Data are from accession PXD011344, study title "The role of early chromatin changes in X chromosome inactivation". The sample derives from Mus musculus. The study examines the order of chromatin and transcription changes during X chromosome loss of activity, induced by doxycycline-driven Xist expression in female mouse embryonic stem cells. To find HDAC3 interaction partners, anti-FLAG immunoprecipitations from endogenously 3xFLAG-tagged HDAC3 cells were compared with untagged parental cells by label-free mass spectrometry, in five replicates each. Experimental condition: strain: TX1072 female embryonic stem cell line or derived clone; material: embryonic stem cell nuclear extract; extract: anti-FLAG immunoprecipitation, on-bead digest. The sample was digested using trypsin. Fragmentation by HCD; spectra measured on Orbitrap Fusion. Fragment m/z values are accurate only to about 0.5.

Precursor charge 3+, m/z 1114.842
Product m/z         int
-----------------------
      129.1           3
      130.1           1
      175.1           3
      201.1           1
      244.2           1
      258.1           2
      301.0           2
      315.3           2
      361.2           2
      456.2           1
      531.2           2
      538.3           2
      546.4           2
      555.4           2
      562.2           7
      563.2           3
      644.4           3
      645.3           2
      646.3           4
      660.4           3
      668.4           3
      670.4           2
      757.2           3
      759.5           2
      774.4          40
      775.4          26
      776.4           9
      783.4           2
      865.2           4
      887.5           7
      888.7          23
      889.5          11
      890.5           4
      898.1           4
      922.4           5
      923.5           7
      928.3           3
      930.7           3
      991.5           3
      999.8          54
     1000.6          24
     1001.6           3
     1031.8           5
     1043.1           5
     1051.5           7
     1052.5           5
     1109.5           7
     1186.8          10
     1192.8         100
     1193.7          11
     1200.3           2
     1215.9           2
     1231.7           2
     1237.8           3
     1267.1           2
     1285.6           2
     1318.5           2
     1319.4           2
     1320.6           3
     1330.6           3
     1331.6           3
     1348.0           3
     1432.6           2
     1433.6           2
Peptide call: TRSWDYIEGQTEATATVNSESQIPDSNGER picked at isotope +1
How sure: 70%
Alternative assignments: TRSWDYIEGQ[+0.9840]TEATATVNSESQIPDSNGER (10%)
The extra dalton could be deamidation or an isotope peak.
Fragment annotation (best match): y1 = 175.1, y3 = 361.2, y5 = 562.2, y5 isotope = 563.2, b5 = 646.3, y7 = 774.4, y7 isotope = 775.4, y8 = 887.5, b7 = 922.4, b8 = 1051.5, b8 isotope = 1052.5, y11 = 1231.7, y24++ = 1267.1, y12 = 1318.5, y12 isotope = 1319.4, b11-NH3 = 1320.6, y13 = 1432.6